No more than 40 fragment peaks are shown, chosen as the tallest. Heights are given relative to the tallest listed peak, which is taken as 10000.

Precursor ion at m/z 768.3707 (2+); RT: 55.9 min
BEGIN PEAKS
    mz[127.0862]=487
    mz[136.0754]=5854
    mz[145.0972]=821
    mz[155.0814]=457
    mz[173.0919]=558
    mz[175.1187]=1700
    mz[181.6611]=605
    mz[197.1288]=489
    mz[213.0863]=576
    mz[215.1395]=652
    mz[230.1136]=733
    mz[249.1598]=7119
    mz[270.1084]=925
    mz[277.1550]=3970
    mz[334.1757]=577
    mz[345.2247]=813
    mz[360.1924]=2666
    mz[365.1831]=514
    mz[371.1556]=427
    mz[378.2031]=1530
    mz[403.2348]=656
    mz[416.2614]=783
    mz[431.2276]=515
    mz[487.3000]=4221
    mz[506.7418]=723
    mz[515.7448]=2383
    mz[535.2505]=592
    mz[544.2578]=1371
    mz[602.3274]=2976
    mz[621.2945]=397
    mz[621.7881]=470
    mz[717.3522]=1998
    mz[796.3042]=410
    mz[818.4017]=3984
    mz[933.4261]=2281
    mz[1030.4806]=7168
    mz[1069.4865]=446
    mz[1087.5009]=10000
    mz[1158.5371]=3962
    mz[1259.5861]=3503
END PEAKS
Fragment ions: y1 +R (175.12), y3 +AV (345.22), y4 +A (416.26), y5 +A (487.30), y6 +D (602.33), y7 +D (717.35), y8 +T (818.40), y9 +D (933.43), y10 +P (1030.48), y10^2 (515.74), y11 +G (1087.50), y11^2 (544.26), y12 +A (1158.54), y13 +T (1259.59), b2 +YL (277.16), b3 +T (378.20), y10-18^2 (506.74), y11-18 (1069.49), y11-18^2 (535.25), y13-18^2 (621.29), y13-17^2 (621.79), b3-18 (360.19), b4-18 (431.23), a2 (249.16), internal GP-28 (127.09), internal TA-28 (145.10), internal GP (155.08), internal TA (173.09), internal LT-18 (197.13), internal PD (213.09), internal LT (215.14), internal TAG (230.11), internal GPD (270.11), internal GPDT (371.16), imm. Y (136.08)
Call: YLTAGPDTDDAAAVR (0.99)
Modified residues: none | Elemental formula: C65H102N18O25 | Calculated mass: 1534.7264 Da | Mass error: +0.3 ppm | Share of listed intensity explained: 97% | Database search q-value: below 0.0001 | Protein match: RNA helicase (rhlE, O05855) | Organism: Mycobacterium tuberculosis | Observed mass: 1534.727 Da | Stretches of unproven order: Y1-L2, A13-V14

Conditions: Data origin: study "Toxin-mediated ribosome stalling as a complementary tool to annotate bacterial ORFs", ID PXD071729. The sample under study is from Mycobacterium tuberculosis H37Rv. Proteins were proteolysed with trypsin. Instrument: Orbitrap Eclipse.